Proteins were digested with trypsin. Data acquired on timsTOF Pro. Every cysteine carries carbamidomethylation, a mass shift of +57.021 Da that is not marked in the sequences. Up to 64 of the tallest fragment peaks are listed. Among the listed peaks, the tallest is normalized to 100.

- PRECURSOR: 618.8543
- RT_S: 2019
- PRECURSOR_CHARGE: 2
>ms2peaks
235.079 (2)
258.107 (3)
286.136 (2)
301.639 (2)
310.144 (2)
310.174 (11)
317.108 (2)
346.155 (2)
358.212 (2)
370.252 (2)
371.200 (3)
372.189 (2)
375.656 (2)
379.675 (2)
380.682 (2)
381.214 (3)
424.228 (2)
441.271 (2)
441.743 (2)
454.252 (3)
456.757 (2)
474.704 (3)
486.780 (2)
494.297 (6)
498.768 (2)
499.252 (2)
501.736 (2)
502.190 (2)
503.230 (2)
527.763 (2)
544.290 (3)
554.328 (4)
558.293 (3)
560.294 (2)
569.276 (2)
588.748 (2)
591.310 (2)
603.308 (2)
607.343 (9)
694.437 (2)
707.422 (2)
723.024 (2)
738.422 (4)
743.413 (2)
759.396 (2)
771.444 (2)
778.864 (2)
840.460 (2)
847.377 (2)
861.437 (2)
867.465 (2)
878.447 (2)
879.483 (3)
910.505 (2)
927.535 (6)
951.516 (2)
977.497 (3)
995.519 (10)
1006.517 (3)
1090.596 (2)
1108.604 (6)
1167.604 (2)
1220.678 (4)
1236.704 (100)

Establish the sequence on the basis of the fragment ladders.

The neutral mass calculated from the precursor m/z 618.8543 and charge 2+ is 1235.694 Da.

y ladder, starting at 19.018 for water plus a proton, read from the C-terminus:
y2 310.174: +291.156 = maybe K + Y; order not shown
y3 381.214: +71.040 = A
y4 494.297: +113.083 = L/I
y6 738.422: +244.125 = maybe F + P, or L/I + M; order not shown
y7 867.465: +129.043 = E
y8 995.519: +128.054 = Q
y9 1108.604: +113.085 = L/I
The whole peptide (MH+) lies 128.10 above the last y ion, matching K

Starting from a proton (1.007), the b series reads from the N-terminus:
b ion 743.413: +742.406 = a gap of unknown composition
b ion 927.535: +184.122 = maybe A + L/I; order not shown
b ion 1090.596: +163.061 = Y
The last b ion falls 128.09 short of MH+ minus water, which corresponds to K

Sequence with mass gaps: KLQE(244.125 Da)LAYK. Each L may be isoleucine.

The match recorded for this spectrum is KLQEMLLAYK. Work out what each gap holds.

Gap 244.125 -> ML (244.125)
Calculated mass 1235.695 Da; observed 1235.694 Da.

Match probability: 99%
Fragment ions: y2 at 310.17 | y3 at 381.21 | y4 at 494.30 | y6 at 738.42 | b6 at 743.41 | y7 at 867.47 | b8-NH3 at 910.51 | b8 at 927.54 | y8 at 995.52 | b9 at 1090.60 | y9 at 1108.60 | parent at 1236.70